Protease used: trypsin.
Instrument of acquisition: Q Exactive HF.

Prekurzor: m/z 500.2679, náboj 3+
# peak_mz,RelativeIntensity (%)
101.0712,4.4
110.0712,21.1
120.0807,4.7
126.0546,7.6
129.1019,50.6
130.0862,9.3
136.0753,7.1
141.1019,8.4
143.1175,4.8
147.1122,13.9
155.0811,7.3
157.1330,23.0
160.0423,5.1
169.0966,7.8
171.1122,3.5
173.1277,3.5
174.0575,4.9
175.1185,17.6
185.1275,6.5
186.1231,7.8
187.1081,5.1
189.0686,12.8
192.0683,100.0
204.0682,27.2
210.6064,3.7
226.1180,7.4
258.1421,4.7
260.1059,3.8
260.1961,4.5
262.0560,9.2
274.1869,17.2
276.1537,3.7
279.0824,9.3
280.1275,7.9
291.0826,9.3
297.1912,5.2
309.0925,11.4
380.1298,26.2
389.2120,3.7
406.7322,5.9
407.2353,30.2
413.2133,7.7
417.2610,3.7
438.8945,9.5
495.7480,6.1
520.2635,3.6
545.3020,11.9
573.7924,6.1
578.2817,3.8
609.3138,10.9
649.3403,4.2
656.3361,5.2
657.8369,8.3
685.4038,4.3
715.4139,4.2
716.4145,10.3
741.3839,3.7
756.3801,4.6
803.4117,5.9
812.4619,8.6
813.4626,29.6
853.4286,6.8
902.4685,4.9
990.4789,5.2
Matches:
  ALPAGVHGFHVHEK [0.99]
Chemical formula: C69H103N21O17; Calculated monoisotopic mass: 1497.7841 Da; Precursor error: -1.5 ppm; Share of listed intensity explained: 30%; Cleavages seen: 9 of 13; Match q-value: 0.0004; Neutral mass: 1497.782 Da; Stretches of unproven order: A1-L2, G5-V6, G8-F9, H10-V11
Fragment matches:
m/z 129.1019: y1-18
m/z 157.1330: a2
m/z 110.0712: H immonium
m/z 147.1122: y1
m/z 609.3138: y11^2+
m/z 438.8945: y12^3+
m/z 130.0862: y1-17
m/z 657.8369: y12^2+
m/z 413.2133: y3
m/z 226.1180: int. PAG
m/z 853.4286: y7
m/z 185.1275: b2
m/z 573.7924: y10^2+
m/z 495.7480: y8^2+
m/z 990.4789: y8
m/z 258.1421: y2-18
m/z 120.0807: F immonium
m/z 649.3403: y5
m/z 276.1537: y2